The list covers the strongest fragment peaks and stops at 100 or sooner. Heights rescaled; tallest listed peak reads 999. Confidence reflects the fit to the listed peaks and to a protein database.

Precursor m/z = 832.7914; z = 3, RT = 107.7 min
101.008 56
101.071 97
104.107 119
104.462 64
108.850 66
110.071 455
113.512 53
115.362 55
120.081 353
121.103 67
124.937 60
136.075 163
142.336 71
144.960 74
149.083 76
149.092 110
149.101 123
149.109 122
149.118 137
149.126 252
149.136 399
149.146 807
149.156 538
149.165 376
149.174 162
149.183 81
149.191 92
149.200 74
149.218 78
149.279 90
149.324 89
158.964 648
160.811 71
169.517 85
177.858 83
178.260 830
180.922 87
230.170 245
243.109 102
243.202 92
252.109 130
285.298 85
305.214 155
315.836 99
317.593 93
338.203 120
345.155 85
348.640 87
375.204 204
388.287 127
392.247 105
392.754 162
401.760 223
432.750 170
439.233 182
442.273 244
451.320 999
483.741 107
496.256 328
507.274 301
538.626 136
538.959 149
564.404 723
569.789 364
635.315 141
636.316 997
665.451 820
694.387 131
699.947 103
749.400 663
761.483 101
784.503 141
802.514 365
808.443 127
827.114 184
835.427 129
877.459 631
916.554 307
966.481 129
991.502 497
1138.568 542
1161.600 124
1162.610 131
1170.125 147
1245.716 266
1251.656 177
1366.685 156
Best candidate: (+304.21)-SDEIQNFIDTLNHTLK(+304.21)
Probability correct: 99%
Elemental formula: C98[13C]14H180N24[15N]4O35
Calculated mass: 2495.3517 Da
Mass error: +0.3 ppm
Matched intensity: 49%
Bond coverage: 14 of 15
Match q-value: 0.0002
From protein: FSD1-like protein (Fsd1l, Q8BYN5)
Order taken from the database: T10-L11
Ion assignments:
101.071	imm(Q)
110.071	imm(H)
120.081	imm(F)
243.109	QN internal
252.109	NH internal
305.214	tag ion
375.204	NFI internal
392.247	b1+
392.754	y4-H2O++
401.760	y4++
451.320	y1+
507.274	b2+
564.404	y2+
636.316	b3+
665.451	y3+
749.400	b4+
784.503	y4-H2O+
802.514	y4+
827.114	precursor-NH3+++
877.459	b5+
916.554	y5+
991.502	b6+
1138.568	b7+
1245.716	y8+
1251.656	b8+
1366.685	b9+

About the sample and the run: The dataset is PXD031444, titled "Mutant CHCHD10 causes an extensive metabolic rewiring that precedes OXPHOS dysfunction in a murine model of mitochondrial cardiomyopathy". This one is from Mus musculus. Conditions of this sample: material: heart. The digesting enzyme was trypsin. Measured on Orbitrap Fusion Lumos (HCD).